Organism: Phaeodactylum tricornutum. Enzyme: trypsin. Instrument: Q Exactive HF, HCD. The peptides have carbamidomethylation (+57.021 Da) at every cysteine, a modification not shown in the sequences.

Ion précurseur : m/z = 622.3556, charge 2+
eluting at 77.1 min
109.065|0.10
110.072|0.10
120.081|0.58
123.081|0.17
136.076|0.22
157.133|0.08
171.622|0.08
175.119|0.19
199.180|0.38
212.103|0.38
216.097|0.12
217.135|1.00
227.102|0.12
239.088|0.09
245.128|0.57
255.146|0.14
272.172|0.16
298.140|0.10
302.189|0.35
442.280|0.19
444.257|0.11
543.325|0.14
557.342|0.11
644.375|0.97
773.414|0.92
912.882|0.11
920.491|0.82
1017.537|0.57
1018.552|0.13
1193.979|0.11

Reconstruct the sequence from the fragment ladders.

Neutral mass 1242.697 Da (precursor m/z 622.3556, 2+).

In the y series, reading runs from the C-terminus and begins at water plus a proton (19.018):
y1 175.119: +156.101 = R
y 442.280: +267.161 = residues left unassigned
y 543.325: +101.045 = T
y 644.375: +101.050 = T
y 773.414: +129.039 = E
y 920.491: +147.077 = F
y 1017.537: +97.046 = P
From the final y ion to the full peptide (MH+): 226.17 = maybe L/I + L/I

What the steps support is <gap 226.17>PFETT<gap 267.161>R; they leave the rest open.

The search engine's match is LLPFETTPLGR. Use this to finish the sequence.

226.17: LL, 226.168 by calculation
267.161: PLG, 267.158 by calculation
Calculated mass 1242.697 Da; observed 1242.697 Da.

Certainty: very high
Labelled peaks:
| m/z | ion |
|---|---|
| 175.119 | y1 |
| 442.280 | y4 |
| 543.325 | y5 |
| 644.375 | y6 |
| 773.414 | y7 |
| 920.491 | y8 |
| 1017.537 | y9 |
| 199.180 | a2 |
| 217.135 | int PF-CO |
| 245.128 | int PF |
| 120.081 | Imm-F |